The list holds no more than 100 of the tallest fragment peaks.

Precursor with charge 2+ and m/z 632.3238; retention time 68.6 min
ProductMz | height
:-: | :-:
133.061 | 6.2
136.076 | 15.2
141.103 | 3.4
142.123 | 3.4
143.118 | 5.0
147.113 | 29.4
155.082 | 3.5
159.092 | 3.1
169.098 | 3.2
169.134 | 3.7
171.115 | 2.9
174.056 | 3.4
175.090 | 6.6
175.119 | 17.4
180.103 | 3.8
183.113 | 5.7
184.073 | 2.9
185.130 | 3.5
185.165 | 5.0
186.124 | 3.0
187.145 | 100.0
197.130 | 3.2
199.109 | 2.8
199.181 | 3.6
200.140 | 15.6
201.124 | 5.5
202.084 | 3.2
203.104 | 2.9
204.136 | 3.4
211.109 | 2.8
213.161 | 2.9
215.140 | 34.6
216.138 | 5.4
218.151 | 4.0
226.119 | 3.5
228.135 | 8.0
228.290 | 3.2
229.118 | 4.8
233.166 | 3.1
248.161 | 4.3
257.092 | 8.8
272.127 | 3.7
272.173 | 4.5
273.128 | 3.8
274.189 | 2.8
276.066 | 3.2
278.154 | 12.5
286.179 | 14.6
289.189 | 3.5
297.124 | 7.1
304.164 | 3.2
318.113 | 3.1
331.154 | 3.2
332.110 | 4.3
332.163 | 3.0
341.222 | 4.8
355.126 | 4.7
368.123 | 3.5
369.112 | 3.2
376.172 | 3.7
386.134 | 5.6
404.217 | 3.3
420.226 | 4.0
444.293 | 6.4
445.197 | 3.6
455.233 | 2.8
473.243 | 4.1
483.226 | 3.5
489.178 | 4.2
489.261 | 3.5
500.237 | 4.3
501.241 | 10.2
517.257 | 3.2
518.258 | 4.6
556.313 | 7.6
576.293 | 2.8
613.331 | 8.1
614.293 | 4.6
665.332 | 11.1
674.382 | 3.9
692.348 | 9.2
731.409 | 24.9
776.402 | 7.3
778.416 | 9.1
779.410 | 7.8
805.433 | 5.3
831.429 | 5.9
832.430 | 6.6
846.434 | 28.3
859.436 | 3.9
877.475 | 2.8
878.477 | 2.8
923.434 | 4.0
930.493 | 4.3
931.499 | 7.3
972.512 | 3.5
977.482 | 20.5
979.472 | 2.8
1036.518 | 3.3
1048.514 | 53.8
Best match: NLLM(+15.99)YGPPGTGK - 90%
Modified residues: oxidation on M4 | Molecular formula: C56H90N14O17S | Theoretical neutral mass: 1262.6329 Da | Precursor mass error: +0.1 ppm | Explained intensity: 15% | Cleavages seen: 7 of 11 | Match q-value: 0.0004 | Organism: Bombyx mori | Neutral mass: 1262.633 Da
Ions assigned:
- y1, 147.113
- y2, 204.136
- y6, 556.313
- y7, 613.331
- y8, 776.402
- y9, 923.434
- y10, 1036.518
- b2, 228.135
- b3, 341.222
- y2-H2O, 186.124
- y9-CH4SO, 859.436
- b2-NH3, 211.109
- a2, 200.140
- immonium Y, 136.076

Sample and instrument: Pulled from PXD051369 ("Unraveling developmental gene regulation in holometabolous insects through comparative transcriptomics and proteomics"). Sample origin: Bombyx mori. Experimental condition: material: whole animal; time: pupa, day 3 post-pupation; stage: pupa. Protease used: trypsin. Mass spectrometer Orbitrap Exploris 480, fragmentation HCD.